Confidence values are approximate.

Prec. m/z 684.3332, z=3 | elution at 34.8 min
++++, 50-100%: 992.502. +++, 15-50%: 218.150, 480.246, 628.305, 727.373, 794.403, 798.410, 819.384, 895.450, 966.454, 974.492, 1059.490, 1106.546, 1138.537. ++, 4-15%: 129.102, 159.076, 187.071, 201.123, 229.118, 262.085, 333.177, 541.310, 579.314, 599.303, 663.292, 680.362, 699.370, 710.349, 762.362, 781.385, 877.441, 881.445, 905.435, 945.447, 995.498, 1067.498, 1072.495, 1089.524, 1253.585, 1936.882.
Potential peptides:
  DAAKNQVAM(ox)NPTNTVFDAK, probability 0.99
Share of listed intensity explained: 77%; Backbone bonds with an ion: 13 of 18; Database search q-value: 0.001; Source protein: Heat shock cognate 71 kDa protein (HSPA8, P11142); Protein positions: 53-71; Species: Homo sapiens; Precursor neutral mass: 2049.978 Da; Order not fixed by the main ion series: D1-A2, A3-Q6, A18-K19
Labelled peaks: y1-H2O = 129.102, a2 = 159.076, b2 = 187.071, y2-NH3 = 201.123, y2 = 218.150, internal-M(ox)N = 262.085, y3 = 333.177, y4 = 480.246, y5 = 579.314, b6 = 628.305, y6 = 680.362, b7-NH3 = 710.349, b7 = 727.373, b8-NH3 = 781.385, y7 = 794.403, b8 = 798.410, y8-H2O = 877.441, b9-CH4SO = 881.445, y8 = 895.450, b9 = 945.447, y9-H2O = 974.492, y9 = 992.502, b10 = 1059.490, y10-NH3 = 1089.524, y10 = 1106.546, b11-H2O = 1138.537, y11 = 1253.585

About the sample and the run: The sample material stems from Homo sapiens. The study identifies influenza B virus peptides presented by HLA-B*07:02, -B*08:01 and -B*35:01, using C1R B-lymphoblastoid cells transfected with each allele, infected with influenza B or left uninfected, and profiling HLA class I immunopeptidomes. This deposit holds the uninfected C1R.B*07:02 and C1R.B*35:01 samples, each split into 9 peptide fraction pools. Sample details: strain: C1R.B*07:02; material: B-lymphoblastoid cells; genotype: transfected with HLA-B*07:02; treatment: uninfected; extract: HLA class I peptides immunopurified with W6/32 antibody; fraction: pool 5. No protease digestion was performed before the peptides were measured. Data were collected on Q Exactive.